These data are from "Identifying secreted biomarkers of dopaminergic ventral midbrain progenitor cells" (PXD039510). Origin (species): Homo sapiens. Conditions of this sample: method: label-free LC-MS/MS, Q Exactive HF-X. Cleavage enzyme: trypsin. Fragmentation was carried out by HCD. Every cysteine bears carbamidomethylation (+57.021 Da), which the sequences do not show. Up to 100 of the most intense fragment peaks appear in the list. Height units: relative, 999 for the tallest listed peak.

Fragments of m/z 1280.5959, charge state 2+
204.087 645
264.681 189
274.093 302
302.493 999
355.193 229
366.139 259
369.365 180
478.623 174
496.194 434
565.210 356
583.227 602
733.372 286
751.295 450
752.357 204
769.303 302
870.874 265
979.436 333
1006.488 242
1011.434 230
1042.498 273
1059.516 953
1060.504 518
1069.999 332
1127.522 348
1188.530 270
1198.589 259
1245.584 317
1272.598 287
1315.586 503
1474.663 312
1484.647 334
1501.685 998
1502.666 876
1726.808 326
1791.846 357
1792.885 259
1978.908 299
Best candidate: DGWHSWPIAHQWPQGPSAVDAAF
Conf.: 90%
Mods: none
Calculated monoisotopic mass: 2559.1720 Da
Precursor error: +2.1 ppm
Share of listed intensity explained: 51%
Bond coverage: 7 of 22
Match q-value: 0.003
Protein match: Hemopexin (HPX, P02790)
Residues: 290-312
Peptide ends: one end was not made by the enzyme
What each peak is:
1059.516 → y_11
1245.584 → y_12
1791.846 → y_17
496.194 → b_4
583.227 → b_5
769.303 → b_6
979.436 → b_8
1315.586 → b_11
1501.685 → b_12
1726.808 → b_14
1042.498 → y_11-17
565.210 → b_5-18
751.295 → b_6-18
1484.647 → b_12-17
1060.504 → b_19-18(2+)
733.372 → int PIAHQW